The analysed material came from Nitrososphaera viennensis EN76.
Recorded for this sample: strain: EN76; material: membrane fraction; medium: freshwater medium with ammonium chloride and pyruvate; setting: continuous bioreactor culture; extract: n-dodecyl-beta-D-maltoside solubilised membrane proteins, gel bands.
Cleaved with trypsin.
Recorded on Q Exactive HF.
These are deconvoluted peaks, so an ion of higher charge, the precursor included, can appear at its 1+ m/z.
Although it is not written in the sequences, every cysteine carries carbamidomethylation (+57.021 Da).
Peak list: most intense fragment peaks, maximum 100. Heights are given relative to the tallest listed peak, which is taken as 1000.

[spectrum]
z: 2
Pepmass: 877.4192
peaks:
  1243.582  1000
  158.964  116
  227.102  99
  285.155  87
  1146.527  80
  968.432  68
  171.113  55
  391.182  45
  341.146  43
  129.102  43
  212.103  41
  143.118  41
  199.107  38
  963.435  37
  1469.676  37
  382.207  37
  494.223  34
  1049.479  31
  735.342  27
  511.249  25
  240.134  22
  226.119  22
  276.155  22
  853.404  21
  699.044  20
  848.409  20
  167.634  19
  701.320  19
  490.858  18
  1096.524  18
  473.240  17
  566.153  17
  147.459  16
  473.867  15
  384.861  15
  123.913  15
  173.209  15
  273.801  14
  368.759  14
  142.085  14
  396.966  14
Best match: GLNPEPPGPDEFIDKE - very strong, 99%
Mods: none | Molecular formula: C78H116N18O28 | Monoisotopic mass: 1752.8206 Da | Share of listed intensity explained: 74% | Cleavages seen: 8 of 15 | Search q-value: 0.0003 | Source protein: Elongation factor 2 (fusA, A0A060HQK7) | Protein's organism: Nitrososphaera viennensis | Observed mass: 1752.824 Da | Residues whose order the peaks leave open: G1-L2, G8-I13, K15-E16
Annotated peaks: 143.118 is a2 | 171.113 is b2 | 199.107 is internal PE-CO | 212.103 is internal NP | 227.102 is internal PE | 276.155 is y2 | 285.155 is b3 | 341.146 is internal NPE | 382.207 is b4 | 391.182 is y3 | 494.223 is b5-NH3 | 511.249 is b5 | 735.342 is y13^2 | 1049.479 is y9 | 1146.527 is y10 | 1243.582 is y11 | 1469.676 is y13